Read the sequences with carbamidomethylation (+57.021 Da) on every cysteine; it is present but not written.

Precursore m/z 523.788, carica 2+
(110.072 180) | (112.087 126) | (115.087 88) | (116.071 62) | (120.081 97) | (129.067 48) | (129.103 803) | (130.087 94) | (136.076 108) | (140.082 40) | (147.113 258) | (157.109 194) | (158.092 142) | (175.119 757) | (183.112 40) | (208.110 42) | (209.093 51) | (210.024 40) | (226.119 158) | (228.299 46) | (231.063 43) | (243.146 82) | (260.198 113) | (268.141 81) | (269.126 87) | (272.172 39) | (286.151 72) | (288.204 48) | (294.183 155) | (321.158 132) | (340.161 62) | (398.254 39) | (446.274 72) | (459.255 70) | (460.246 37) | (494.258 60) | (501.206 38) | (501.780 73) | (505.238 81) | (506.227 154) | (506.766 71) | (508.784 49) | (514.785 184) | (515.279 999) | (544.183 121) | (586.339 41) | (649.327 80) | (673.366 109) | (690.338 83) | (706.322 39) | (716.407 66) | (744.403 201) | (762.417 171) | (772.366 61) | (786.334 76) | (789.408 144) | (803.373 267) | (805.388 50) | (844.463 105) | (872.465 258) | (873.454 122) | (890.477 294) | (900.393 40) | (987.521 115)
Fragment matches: 175.119 y(1), 649.327 y(6), 762.417 y(7), 890.477 y(8), 398.254 b(3), 243.146 b(4)^2, 586.339 b(5), 673.366 b(6), 744.403 b(7), 872.465 b(8), 157.109 y(1)-H2O, 158.092 y(1)-NH3, 286.151 y(2)-NH3, 873.454 y(8)-NH3, 268.141 b(2)-NH3, 716.407 a(7), 844.463 a(8), 514.785 prec-H2O^2, 515.279 prec-NH3^2, 112.087 immonium R-NH3
Call: RQISTSAQR
Match confidence: firm
Modifications: none; Elemental formula: C41H75N17O15; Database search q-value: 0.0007; From protein: Lamin Dm0 (101743323, A0A8R1WPW6); Measured neutral mass: 1045.561 Da; Residues the ladder does not order: none

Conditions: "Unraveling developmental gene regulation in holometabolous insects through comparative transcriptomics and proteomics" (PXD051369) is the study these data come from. Sample: Bombyx mori. Sample details: material: whole animal; time: pupa, day 3 post-pupation; stage: pupa. Digestion of the proteins employed trypsin. Instrument: Orbitrap Exploris 480; fragmentation: HCD.